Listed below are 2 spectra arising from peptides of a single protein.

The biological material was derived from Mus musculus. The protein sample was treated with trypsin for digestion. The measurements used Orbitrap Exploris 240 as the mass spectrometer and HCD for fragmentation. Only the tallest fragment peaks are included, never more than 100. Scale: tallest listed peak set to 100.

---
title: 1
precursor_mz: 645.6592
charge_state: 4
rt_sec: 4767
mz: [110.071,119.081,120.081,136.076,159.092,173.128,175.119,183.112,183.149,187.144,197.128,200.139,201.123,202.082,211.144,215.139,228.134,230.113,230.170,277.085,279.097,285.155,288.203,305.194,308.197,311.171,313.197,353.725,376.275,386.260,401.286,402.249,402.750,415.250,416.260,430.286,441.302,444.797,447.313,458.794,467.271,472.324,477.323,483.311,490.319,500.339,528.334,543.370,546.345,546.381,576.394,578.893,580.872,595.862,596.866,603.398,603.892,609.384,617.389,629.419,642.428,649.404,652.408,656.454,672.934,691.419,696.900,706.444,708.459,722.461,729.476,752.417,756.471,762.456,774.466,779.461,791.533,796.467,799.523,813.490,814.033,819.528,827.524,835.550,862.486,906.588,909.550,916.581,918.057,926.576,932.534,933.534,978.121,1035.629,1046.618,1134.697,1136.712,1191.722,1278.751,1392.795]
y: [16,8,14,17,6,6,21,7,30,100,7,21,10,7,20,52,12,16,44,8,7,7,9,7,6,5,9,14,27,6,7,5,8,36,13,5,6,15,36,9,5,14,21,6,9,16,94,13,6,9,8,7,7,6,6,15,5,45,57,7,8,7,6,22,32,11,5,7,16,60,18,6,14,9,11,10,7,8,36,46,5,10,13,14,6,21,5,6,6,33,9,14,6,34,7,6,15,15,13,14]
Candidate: [+229.1629]-GQLPPGPK[+229.1629]PLPILGNLLQLR
ID confidence: 99%
Alternative assignments: none
Peak identities: 175.12 y1, 230.17 cleaved tag, 285.16 int. LGN, 288.20 y2, 308.20 int. LPP, 415.25 b2, 416.26 y3, 500.34 a3, 528.33 b3, 617.39 b8^2+, 642.43 y5, 706.44 int. PPGPK[+229.1629], 722.46 b10^2+, 756.47 y6, 779.46 b6, 796.47 y7-NH3, 813.49 y7, 819.53 int. PGPK[+229.1629]PL, 827.52 b12^2+, 909.55 y8-NH3, 926.58 y8, 978.12 y16^2+, 1136.71 y10
Likely also present: [+229.1629]-TVLIM[+15.9949]ELINNVAK[+229.1629] [z=3] - 376.28 y1, 430.29 b2, 447.31 y2, 543.37 b3, 546.38 y3, 656.45 b4, 774.47 y5, 932.53 b6

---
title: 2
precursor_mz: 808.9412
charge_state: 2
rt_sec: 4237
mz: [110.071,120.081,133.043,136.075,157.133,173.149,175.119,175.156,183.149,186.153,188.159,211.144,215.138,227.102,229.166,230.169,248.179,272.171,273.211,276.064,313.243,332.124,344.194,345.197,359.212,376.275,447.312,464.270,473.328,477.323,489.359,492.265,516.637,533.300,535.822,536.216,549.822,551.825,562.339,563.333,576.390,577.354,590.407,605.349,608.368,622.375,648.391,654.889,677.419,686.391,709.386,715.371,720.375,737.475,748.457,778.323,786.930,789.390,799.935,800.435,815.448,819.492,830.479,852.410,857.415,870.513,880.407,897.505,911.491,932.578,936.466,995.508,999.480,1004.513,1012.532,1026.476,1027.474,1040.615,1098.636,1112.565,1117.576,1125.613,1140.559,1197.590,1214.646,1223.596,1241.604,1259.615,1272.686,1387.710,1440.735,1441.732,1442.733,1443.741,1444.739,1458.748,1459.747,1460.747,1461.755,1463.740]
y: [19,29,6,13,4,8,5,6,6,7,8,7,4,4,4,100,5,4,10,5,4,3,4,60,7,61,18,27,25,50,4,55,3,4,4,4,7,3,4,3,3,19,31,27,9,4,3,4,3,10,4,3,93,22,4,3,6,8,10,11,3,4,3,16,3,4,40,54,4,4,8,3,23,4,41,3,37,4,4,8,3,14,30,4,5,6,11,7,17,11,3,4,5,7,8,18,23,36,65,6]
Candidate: [+229.1629]-DFIDC[+57.0215]FLTK[+229.1629]
ID confidence: 99%
Alternative assignments: none
Peak identities: 120.08 immonium F, 133.04 immonium C(cam), 215.14 int. LT, 230.17 cleaved tag, 276.06 int. DC[+57.0215], 345.20 b1, 376.28 y1, 464.27 a2, 477.32 y2, 492.27 b2, 536.22 int. FIDC[+57.0215], 577.35 a3, 590.41 y3, 605.35 b3, 720.38 b4, 737.48 y4, 799.94 p-H2O^2+, 800.44 p-H2O^2+ isotope, 852.41 a5, 880.41 b5, 897.51 y5, 995.51 y6-NH3, 999.48 a6, 1012.53 y6, 1027.47 b6, 1112.57 a7, 1125.61 y7, 1140.56 b7, 1223.60 b8-H2O, 1241.60 b8, 1272.69 y8

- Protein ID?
  Cytochrome P450 2F2 (Cyp2f2, P33267).

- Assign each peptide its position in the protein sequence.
  GQLPPGPKPLPILGNLLQLR (28-47), DFIDCFLTK (263-271).

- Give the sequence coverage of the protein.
  That is 29 of 491 residues, so 6%.